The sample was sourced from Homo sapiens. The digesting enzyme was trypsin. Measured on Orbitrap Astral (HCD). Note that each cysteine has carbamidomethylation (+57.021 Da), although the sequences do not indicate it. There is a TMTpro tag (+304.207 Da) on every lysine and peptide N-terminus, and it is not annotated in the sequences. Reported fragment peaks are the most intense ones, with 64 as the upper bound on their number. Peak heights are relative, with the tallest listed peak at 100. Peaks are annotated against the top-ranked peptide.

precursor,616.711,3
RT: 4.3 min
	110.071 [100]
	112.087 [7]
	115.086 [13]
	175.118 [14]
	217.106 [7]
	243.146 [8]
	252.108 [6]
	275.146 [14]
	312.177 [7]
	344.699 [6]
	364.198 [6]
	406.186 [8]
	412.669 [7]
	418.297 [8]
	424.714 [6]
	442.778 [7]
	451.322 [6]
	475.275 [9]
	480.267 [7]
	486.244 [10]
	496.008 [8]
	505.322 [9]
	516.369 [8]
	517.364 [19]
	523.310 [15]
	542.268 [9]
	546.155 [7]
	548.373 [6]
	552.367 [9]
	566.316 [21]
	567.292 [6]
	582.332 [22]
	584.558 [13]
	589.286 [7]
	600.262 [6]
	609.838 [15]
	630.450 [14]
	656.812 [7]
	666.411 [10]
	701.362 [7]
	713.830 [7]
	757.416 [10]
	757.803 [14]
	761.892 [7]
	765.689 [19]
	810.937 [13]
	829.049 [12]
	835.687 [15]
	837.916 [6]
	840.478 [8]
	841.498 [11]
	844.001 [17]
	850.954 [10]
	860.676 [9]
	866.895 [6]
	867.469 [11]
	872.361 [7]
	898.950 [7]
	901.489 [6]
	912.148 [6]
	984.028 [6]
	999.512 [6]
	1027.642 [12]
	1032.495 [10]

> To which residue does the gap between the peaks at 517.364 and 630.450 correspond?
The gap amounts to 113.086; the matching residue is leucine or isoleucine (L/I) at residue mass 113.084.

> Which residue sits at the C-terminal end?
Lysine, i.e. K.

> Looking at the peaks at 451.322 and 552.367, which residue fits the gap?
The residue matching the gap of 101.045 is threonine (T), residue mass 101.048.

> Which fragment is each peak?
110.071 imm H | 418.297 b1 | 451.322 y1 | 517.364 b2 | 552.367 y2 | 609.838 y9++ | 630.450 b3 | 666.411 y3 | 1027.642 b8-H2O

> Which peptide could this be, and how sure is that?
IVLGGTTVHNTK 99%

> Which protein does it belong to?
Vacuolar protein sorting-associated protein 45 (VPS45, Q9NRW7), residues 530 to 541.

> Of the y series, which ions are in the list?
y1, y2, y3 and y9.

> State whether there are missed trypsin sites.
None were missed.

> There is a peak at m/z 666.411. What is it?
The ion at m/z 666.411 is y3, corresponding to the last 3 residues (NTK), charge 1+.